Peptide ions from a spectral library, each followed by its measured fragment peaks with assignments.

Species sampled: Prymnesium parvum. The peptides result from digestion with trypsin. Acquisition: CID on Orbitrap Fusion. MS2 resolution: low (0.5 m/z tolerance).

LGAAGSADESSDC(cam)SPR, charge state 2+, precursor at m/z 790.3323
242.2/18 [b3]  272.1/16 [y2]  279.3/9  311.2/21
313.1/15 [b4]  342.2/28 [a5 or y3-NH3]  359.2/32 [y3]  365.5/9
369.2/12  370.3/13 [b5]  375.3/16  414.6/12
428.1/9  430.4/11  439.2/11  442.2/9
448.2/23  470.7/11  489.5/14  492.1/9
501.0/13  510.3/16 [b7-H2O]  513.5/14  515.2/19
519.1/40 [y4]  519.6/17  520.3/11  531.3/17
538.3/10  539.3/11  549.2/9  554.2/13
583.0/14  583.4/14  599.2/12  616.3/21
643.4/53 [b8]  646.4/28  654.3/16  675.2/14
679.5/10  694.9/9  702.7/14  705.8/29
716.0/13  719.5/9  720.9/10  721.3/23 [y6]
721.6/12  723.4/13  725.3/9  726.5/20
727.7/13  734.3/18  740.2/19  745.5/9
748.8/10  750.7/12  752.3/11  754.2/10
754.5/12  755.4/15  757.8/12  758.7/16
760.6/9  764.2/9  765.2/18  767.5/9
771.5/30  772.4/100 [b9]  772.9/42  773.2/17
781.1/11  781.9/49  808.4/36 [y7]  848.6/13
864.6/12  882.0/13  910.7/10  936.4/16
937.6/21  938.3/16  940.9/18  960.4/10
999.1/10  1018.1/23  1050.1/12  1052.1/16
1052.5/89 [y9]  1061.4/15 [b12]  1067.4/12  1123.3/19 [y10]
1124.7/17  1147.7/8  1203.6/11  1210.2/14
1221.6/25 [b13]  1249.5/13  1267.5/50 [y12]  1268.5/25 [y12 isotope]
Confidence in the match: 0.99

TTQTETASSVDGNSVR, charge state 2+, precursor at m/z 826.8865
327.6/10  361.0/27  361.4/11 [y3]  365.4/18
414.1/16  453.0/14  479.4/34  510.1/9
525.3/13  532.2/62 [y5]  552.2/12  578.3/6
587.4/11  600.3/27  613.3/9  614.5/9
629.3/12  630.2/14  634.8/11  647.3/100 [y6]
647.7/8  662.0/28  680.6/28  687.3/25
715.3/25 [b7-H2O]  716.9/31 [y14-H2O 2+]  722.9/13  746.5/31 [y7]
749.4/29  750.9/11  752.3/14  762.3/24
767.4/16  782.4/16  791.2/12  794.5/26
796.4/16  806.1/12  808.2/17  808.7/67
817.3/13  817.8/94 [precursor-H2O 2+]  818.3/20  833.5/26 [y8]
842.6/12  853.6/7  868.4/12  889.3/25
902.3/11  913.8/21  920.3/17  920.7/20 [y9]
921.0/16  944.5/11  970.5/44  988.5/23 [b10-H2O]
989.2/11  1022.5/11  1023.5/23  1092.2/13
1099.7/13  1103.7/29  1109.3/15  1121.5/10 [b11]
1213.6/13  1221.7/9 [y12]  1222.2/15  1223.5/9
1292.5/13 [b13]  1322.5/16 [y13]  1323.1/25
Confidence in the match: 0.99

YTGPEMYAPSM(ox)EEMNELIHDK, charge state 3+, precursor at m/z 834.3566
304.2/11  399.3/14 [y3]  415.1/11  428.1/11
486.4/11  497.2/8  500.9/8  512.3/12 [y4]
530.1/21  540.2/8  548.2/10 [b5]  559.3/8
560.3/12  573.2/10  574.3/15  575.2/10
578.3/18  579.3/10  617.2/10  625.5/9 [y5]
628.4/8  649.3/15  660.4/9  661.0/23
661.5/17  672.3/10  679.4/20 [b6]  689.7/17
717.3/10  722.0/9  727.4/23  734.0/9
735.0/13  738.2/12  740.4/8 [y19-H2O 3+]  742.4/10
743.2/10  746.3/52 [y12 2+]  746.8/11  763.0/14
763.5/10  764.5/15  767.4/25  770.1/8
779.9/9  780.3/16  784.4/10  786.5/23
791.3/16  792.4/9  794.9/34 [y13 2+]  795.3/24
798.4/23  804.9/13  806.4/9  807.3/39
808.0/8  812.9/15  813.7/10  814.2/8
816.4/55  816.9/18  821.5/11  821.9/10
822.4/19  824.3/29 [b7-H2O]  825.4/89  825.9/30
826.4/15  847.7/15  895.5/16  905.6/10
911.9/100 [y15 2+]  912.4/32  913.4/22  922.0/8
967.9/8  975.5/11  976.6/9  977.5/59 [y16 2+]
980.8/8  999.5/12 [y8]  1007.6/18  1073.4/11
1075.5/9  1083.7/8  1089.7/14  1090.4/64 [y18 2+]
1091.0/37  1091.5/26  1118.9/87 [y19 2+]  1119.3/47
1119.7/11  1120.4/9  1128.7/12 [y9]  1129.3/10
1137.6/9  1169.5/12  1177.6/9  1588.6/9 [y13]
Confidence in the match: 0.95

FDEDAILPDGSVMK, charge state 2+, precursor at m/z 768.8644
263.2/3 [b2]  288.9/3  302.1/4  335.2/3
360.2/4 [y3-NH3]  377.1/3  398.8/3  403.2/3
405.0/3  411.3/4  433.1/3  447.1/3
474.1/3  476.7/2  507.3/7 [b4]  518.3/3
544.2/4  560.2/3 [b5-H2O]  574.2/4  578.2/11 [b5]
581.1/3  584.2/3  599.2/2  606.3/5
620.3/5  636.5/3  641.1/3  645.4/3
646.2/4  648.2/4  653.4/4  656.9/3
657.3/4  662.8/3  663.2/4  667.2/2
668.6/3  673.1/4  673.4/4 [b6-H2O]  676.7/3
684.1/3  691.3/38 [b6]  695.1/2  697.8/3
702.4/4  710.2/3  711.3/2  715.4/7 [y7-H2O]
716.3/4  717.7/3  720.4/3  722.7/4
724.6/5  729.2/3  731.4/3  732.2/4
732.8/3  733.4/100 [y7]  737.4/4  746.3/6
748.8/2  750.5/9  750.9/5  755.4/2
756.7/11  758.9/3  759.4/18  759.9/15 [precursor-H2O 2+]
760.4/2  776.7/3  786.3/5  804.4/43 [b7]
806.3/3  807.3/3  807.7/4  808.4/5
814.2/2  831.9/3  835.4/3  843.5/3
845.5/4  846.5/72 [y8]  847.4/8 [y8 isotope]  871.4/3
920.5/4  947.5/4  948.5/3  953.5/3
959.6/17 [y9]  1006.5/3  1023.3/3  1030.6/6 [y10]
1036.5/4  1103.6/11  1104.6/5  1113.6/5
1145.7/3 [y11]  1174.6/2  1196.5/3  1274.5/3
Confidence in the match: 0.99

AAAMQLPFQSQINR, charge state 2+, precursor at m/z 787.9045
272.3/4  289.1/4 [y2]  327.2/2  329.2/2
345.3/3 [b4]  367.1/2  387.3/3  402.3/6 [y3]
405.3/2  438.1/13 [y7-H2O 2+ or y7-NH3 2+]  439.2/2  455.3/4 [b5-H2O]
456.2/2  458.3/3  473.1/7 [b5]  498.2/2
507.3/2  515.4/4  530.3/5 [y4]  539.1/2
558.2/4  568.3/2  569.2/11 [b6-NH3]  570.3/3 [b6-NH3 isotope]
585.9/5  586.3/42 [b6]  587.2/5 [b6 isotope]  587.6/8
588.2/5  588.7/4  589.4/5  593.1/2
593.5/3  616.2/2  617.4/7 [y5]  621.5/2
641.5/2  657.8/5  681.3/5  681.7/4
683.2/2  695.9/4  697.8/3  704.1/2
706.2/2  716.8/3  717.3/4  723.4/2
735.8/3  744.3/5  744.6/5  745.3/9 [y6]
746.4/3 [y6 isotope]  765.5/2  766.0/2  766.3/3
770.3/7  771.3/2  773.5/2  776.2/3
778.9/14 [precursor-H2O 2+]  779.3/17  779.9/2  803.4/2
817.4/2  830.2/4  830.7/2  832.2/3
853.3/3  886.7/2  887.4/4  889.5/2
892.3/2  903.6/2  944.5/2  951.3/3
957.6/2  958.4/6 [b9]  959.5/3 [b9 isotope]  972.5/2
973.4/2  982.1/3  989.5/100 [y8]  990.5/42 [y8 isotope]
1045.5/4 [b10]  1058.4/2  1102.6/20 [y9]  1103.6/7 [y9 isotope]
1145.5/2  1173.5/4 [b11]  1174.5/4  1186.5/2
1186.9/3  1187.6/2  1230.9/3  1231.4/2
1231.8/2  1285.7/2  1286.6/6 [b12]  1287.7/3 [b12 isotope]
Confidence in the match: 0.99

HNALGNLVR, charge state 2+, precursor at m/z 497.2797
175.1/11 [y1]  179.1/2  185.1/2  191.1/4
207.1/10  217.0/3  218.0/2  223.1/2
224.2/4 [a2]  235.1/17 [b2-NH3]  236.1/2  246.1/4
252.1/59 [b2]  253.1/6  255.2/5  256.2/5 [y2-H2O]
262.1/4  272.2/100  272.7/2  273.2/34
273.7/3  274.2/6 [y2]  290.2/4  305.1/12 [b3-H2O]
311.2/6  322.2/8  323.2/12 [b3]  329.1/3
350.2/19  351.3/3  358.3/4  387.2/8 [y3]
388.2/4  393.1/3  394.1/4  395.0/4
397.3/2  398.3/3  404.8/4  410.1/9
411.3/2  419.6/6  436.3/15 [b4]  437.3/3 [b4 isotope]
453.2/15  454.2/3  458.2/4  459.1/3
464.1/4  465.1/3  479.7/8  480.2/3
482.1/2  488.3/26  488.8/58 [precursor-H2O 2+]  489.3/15
523.2/5  524.4/2  529.3/5  530.2/5
534.8/2  536.1/2  536.4/3  537.2/4
541.3/2 [y5-NH3]  558.4/26 [y5]  559.3/6 [y5 isotope]  566.2/11
566.9/2  567.4/5  596.3/3  600.4/6
601.5/3  607.3/7 [b6]  608.4/5  644.3/16
645.4/11  665.5/3  671.4/26 [y6]  671.9/3
672.4/11  705.4/3  721.3/18  722.3/38
723.3/33  731.4/4  732.2/3  733.4/3
742.5/75 [y7]  743.4/34 [y7 isotope]  748.3/4  749.2/2
775.3/2  809.4/3  819.5/5 [b8]  820.5/3 [b8 isotope]
856.6/60 [y8]  857.5/31 [y8 isotope]  867.5/9  868.5/4
Confidence in the match: 0.99